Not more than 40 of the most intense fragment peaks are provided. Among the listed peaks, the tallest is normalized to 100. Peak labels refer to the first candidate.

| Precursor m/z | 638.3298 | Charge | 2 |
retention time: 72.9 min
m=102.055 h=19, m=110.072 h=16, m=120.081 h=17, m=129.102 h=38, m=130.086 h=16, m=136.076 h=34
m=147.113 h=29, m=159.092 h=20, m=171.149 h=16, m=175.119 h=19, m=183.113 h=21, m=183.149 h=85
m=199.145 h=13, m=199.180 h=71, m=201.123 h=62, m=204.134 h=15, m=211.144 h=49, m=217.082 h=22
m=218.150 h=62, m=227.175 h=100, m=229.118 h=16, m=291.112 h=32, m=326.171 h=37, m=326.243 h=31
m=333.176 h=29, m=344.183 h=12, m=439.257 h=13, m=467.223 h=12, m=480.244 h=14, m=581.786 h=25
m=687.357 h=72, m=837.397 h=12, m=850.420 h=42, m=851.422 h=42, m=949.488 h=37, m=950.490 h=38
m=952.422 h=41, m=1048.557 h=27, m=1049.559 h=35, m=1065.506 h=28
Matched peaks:
y(1): 147.113
y(2): 218.150
y(3): 333.176
y(4): 480.244
y(7): 837.397
y(8): 952.422
y(9): 1065.506
y(10)^2+: 581.786
b(2): 211.144
b(4): 439.257
y(1)-H2O: 129.102
y(1)-NH3: 130.086
y(2)-NH3: 201.123
a(2): 183.149
internal PLD: 326.171
immonium E: 102.055
immonium F: 120.081
Match: LPLDLDEFN(deam)AK - 0.99
Modified residues: deamidation on N9; Molecular formula: C58H90N12O20; Error: +4.4 ppm; Share of listed intensity explained: 44%; Bonds covered: 8 of 10; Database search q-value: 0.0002; Source protein: GH03795p (Dmel\CG18178, Q9VT38); Precursor neutral mass: 1274.645 Da

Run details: The sample material stems from Drosophila melanogaster. The peptides result from digestion with trypsin. Spectra were recorded on Q Exactive using HCD fragmentation.